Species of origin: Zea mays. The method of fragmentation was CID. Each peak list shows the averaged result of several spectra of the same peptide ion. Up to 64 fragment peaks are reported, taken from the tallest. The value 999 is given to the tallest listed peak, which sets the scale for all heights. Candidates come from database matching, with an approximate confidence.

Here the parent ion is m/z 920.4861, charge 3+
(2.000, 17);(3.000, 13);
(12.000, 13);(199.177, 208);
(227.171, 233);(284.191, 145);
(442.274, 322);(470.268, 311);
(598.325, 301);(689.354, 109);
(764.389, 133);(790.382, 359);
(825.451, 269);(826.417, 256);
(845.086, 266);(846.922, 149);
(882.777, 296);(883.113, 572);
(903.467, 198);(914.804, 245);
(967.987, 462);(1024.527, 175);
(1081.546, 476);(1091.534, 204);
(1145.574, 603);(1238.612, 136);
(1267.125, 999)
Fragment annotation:
- 689.354: y11++
- 790.382: y13++
- 846.922: y14++
- 903.467: y15++
- 967.987: y16++
- 1024.527: y17++
- 1081.546: y18++
- 1145.574: y19++
- 1238.612: y20++
- 1267.125: y21++
- 845.086: y21+++
- 882.777: y22+++
- 227.171: b2
- 284.191: b3
- 470.268: b4
- 598.325: b5
- 825.451: b7
- 199.177: a2
- 442.274: a4
- 914.804: prec-NH3+++
- 883.113: y22+++ 13C
Peptide: IIGWQNIELISDRPLETMLNEFK
Estimated confidence: high
Calculated mass: 2758.4364 Da
Bond coverage: 11 of 22
Stretches of unproven order: S11-D12, R13-K23